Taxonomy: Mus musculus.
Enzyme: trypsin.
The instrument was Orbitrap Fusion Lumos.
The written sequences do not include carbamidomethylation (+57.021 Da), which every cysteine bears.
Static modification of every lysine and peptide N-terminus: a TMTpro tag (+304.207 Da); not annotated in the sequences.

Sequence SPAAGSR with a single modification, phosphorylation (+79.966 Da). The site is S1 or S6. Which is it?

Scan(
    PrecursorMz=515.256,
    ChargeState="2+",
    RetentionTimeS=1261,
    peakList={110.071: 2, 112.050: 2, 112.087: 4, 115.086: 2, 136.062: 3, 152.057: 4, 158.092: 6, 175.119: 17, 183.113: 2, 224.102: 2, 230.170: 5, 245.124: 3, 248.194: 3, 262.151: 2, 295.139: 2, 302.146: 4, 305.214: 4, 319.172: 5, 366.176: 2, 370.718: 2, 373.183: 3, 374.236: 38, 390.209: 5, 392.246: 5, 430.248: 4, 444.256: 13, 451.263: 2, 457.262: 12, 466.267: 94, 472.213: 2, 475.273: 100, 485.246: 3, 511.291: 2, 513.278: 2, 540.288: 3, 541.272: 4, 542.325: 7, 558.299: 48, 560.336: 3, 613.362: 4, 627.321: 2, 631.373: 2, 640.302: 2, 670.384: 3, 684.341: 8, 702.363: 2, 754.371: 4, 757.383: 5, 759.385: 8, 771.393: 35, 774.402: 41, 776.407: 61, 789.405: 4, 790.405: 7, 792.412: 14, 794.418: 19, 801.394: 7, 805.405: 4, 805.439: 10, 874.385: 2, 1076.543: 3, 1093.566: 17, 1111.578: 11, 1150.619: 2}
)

So it is S1: S(ph)PAAGSR. y3 at 319.172, y4 at 390.209 and y6 at 558.299 will fit S1 but will not fit S6.

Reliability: 0.99
Assignments:
- parent-H3PO4^2, 466.267
- y6, 558.299
- y1, 175.119
- b3-H3PO4, 542.325
- y1-NH3, 158.092
- y4, 390.209
- y3, 319.172
- b4-H3PO4, 613.362
- y3-NH3, 302.146
- a2, 541.272
- imm(R-NH3), 112.087
- tag ion, 305.214
- y6-H2O, 540.288
- y4-NH3, 373.183
- b5-H3PO4, 670.384
- y2-NH3, 245.124
- b3, 640.302
- b1, 472.213
- y2, 262.151